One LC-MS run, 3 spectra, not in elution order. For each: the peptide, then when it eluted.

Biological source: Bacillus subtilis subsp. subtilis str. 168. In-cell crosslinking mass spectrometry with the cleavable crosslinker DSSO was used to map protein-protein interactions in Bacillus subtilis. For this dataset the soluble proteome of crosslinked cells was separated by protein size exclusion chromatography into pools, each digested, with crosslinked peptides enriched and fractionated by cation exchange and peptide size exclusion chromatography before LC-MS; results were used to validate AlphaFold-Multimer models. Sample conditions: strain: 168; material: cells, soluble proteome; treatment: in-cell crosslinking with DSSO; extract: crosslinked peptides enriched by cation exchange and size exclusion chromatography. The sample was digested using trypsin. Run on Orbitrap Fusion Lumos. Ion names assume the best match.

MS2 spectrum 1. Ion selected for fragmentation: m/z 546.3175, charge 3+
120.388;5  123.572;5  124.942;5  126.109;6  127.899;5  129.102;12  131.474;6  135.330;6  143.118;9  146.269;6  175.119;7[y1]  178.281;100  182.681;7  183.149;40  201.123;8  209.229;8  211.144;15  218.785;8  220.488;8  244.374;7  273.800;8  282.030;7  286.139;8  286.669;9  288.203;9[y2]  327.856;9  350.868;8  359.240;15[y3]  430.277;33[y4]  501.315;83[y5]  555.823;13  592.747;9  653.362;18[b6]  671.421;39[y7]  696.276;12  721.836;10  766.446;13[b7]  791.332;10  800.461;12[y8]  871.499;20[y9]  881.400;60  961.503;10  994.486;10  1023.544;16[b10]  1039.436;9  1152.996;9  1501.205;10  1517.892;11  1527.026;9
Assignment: IKEPNALAEGIAAALR
Chance of being right: 99%
Elution time: 61.8 minutes

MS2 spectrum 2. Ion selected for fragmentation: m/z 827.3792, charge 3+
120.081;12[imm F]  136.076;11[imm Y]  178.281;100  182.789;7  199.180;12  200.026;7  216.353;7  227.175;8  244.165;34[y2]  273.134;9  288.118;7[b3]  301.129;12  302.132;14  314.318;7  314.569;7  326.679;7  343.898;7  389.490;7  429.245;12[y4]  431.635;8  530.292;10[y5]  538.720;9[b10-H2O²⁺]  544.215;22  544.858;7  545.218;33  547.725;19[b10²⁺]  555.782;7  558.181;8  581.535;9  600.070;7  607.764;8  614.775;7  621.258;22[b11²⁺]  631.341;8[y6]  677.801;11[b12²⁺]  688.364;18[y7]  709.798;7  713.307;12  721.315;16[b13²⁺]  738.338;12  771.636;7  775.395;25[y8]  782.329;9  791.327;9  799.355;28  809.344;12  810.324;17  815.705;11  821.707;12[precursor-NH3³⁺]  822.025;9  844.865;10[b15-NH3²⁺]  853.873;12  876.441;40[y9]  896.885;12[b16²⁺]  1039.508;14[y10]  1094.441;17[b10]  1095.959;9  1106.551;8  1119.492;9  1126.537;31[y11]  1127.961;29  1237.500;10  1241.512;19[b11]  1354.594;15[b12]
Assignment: TADTTRDDM[Oxidation]AFLSYTSGTTGQPK
Chance of being right: 99%
Elution time: 45.8 minutes

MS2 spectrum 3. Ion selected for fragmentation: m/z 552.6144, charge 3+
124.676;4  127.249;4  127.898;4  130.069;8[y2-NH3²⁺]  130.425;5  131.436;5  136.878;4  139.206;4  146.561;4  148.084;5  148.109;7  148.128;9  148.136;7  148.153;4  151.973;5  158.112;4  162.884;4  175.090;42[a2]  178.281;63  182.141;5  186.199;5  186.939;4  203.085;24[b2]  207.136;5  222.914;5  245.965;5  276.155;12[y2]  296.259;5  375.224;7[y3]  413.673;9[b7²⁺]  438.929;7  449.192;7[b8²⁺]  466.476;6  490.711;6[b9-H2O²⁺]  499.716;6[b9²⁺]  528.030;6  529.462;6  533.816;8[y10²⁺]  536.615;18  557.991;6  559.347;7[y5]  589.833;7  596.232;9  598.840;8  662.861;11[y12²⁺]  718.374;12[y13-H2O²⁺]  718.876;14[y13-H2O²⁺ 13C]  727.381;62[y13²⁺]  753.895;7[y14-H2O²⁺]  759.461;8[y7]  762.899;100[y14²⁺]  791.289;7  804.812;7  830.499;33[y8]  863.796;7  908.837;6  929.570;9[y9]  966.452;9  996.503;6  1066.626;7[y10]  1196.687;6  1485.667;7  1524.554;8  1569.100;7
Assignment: MAEEEHVATVALVEK
Chance of being right: 99%
Elution time: 37.5 minutes